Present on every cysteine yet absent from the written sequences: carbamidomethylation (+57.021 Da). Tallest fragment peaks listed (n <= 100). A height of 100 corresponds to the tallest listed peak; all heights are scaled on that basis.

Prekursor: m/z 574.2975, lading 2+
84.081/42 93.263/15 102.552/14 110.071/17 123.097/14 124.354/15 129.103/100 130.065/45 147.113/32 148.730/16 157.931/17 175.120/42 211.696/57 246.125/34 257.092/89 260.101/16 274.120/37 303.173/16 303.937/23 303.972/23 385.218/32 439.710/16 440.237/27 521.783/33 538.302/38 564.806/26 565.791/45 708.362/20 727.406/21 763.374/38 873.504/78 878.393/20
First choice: LRDWHHQR (high)
Chemical formula: C50H74N20O12
Theoretical neutral mass: 1146.5795 Da
Precursor error: +0.8 ppm
Explained intensity: 26%
Bond coverage: 5 of 7
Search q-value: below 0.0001
From protein: Isoform 2 of PDZ and LIM domain protein 7 (Pdlim7, Q3TJD7-2)
Species: Mus musculus
Residues whose order the peaks leave open: L1-R2, W4-H5
Identified fragments: 110.071: imm(H); 175.120: y1; 303.173: y2; 385.218: b3; 439.710: y6 2+; 440.237: y3; 565.791: parent-NH3 2+; 708.362: b5; 763.374: y5; 878.393: y6

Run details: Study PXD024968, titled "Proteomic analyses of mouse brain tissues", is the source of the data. Sample origin: Mus musculus. The study examines brain proteome changes in a creatine transporter (Slc6a8) knockout mouse model of creatine transporter deficiency and the effect of intranasal dodecyl creatine ester treatment. Label-free proteomics was done on cortex, hippocampus, cerebellum, brain stem and muscle from wild-type, vehicle-treated knockout and treated knockout mice (8 per group). This run set holds vehicle-treated knockout and wild-type mice. Proteolysis: trypsin. MS2 spectra: HCD, acquired on Q Exactive HF.